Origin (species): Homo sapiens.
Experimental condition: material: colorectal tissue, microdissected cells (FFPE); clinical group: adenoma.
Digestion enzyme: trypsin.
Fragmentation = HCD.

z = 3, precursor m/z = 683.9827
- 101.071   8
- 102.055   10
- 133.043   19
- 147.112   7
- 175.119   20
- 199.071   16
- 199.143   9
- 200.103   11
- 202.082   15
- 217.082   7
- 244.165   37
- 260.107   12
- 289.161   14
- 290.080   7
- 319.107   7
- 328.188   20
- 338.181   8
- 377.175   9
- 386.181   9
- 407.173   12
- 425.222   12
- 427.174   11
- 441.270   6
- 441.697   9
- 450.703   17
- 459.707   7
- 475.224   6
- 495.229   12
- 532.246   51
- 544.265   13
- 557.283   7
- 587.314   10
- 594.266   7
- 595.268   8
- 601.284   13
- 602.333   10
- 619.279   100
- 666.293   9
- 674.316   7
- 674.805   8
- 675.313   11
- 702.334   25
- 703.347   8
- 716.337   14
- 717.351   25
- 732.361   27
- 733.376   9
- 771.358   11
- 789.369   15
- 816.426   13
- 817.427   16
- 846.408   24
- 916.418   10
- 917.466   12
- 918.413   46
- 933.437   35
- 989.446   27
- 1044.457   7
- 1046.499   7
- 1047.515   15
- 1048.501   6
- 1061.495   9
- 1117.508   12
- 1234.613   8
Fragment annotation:
| m/z | ion |
|---|---|
| 101.071 | immonium Q |
| 102.055 | immonium E |
| 133.043 | immonium C(cam) |
| 175.119 | y1 |
| 199.071 | SE-H2O internal |
| 200.103 | AQ internal |
| 202.082 | SN internal |
| 217.082 | SE internal |
| 289.161 | y2 |
| 386.181 | b7-H2O 2+ |
| 450.703 | b8-H2O 2+ |
| 459.707 | b8 2+ |
| 475.224 | y4 |
| 495.229 | b9 2+ |
| 532.246 | y5 |
| 544.265 | b4 |
| 594.266 | b11-NH3 2+ |
| 601.284 | b5 |
| 619.279 | y6 |
| 666.293 | y13-NH3 2+ |
| 674.805 | y13 2+ |
| 702.334 | b6 |
| 716.337 | b13 2+ |
| 732.361 | y7 |
| 771.358 | b7-H2O |
| 789.369 | b7 |
| 846.408 | y8 |
| 916.418 | y9-NH3 |
| 918.413 | b8 |
| 933.437 | y9 |
| 989.446 | b9 |
| 1044.457 | y10-NH3 |
| 1061.495 | y10 |
| 1117.508 | b10 |
Assignment: RNC[+57.0215]LGTSEAQSNLSGGENR
Estimated confidence: 99%
Also possible: nothing close
Modifications: carbamidomethylation on C3 | Elemental formula: C78H132N30O33S | Error: -1.5 ppm | Backbone bonds with an ion: 14 of 18 | Protein match: Grainyhead-like protein 2 homolog (GRHL2, Q6ISB3) | Protein positions: 95-113 | Stretches of unproven order: R1-L4, G16-E17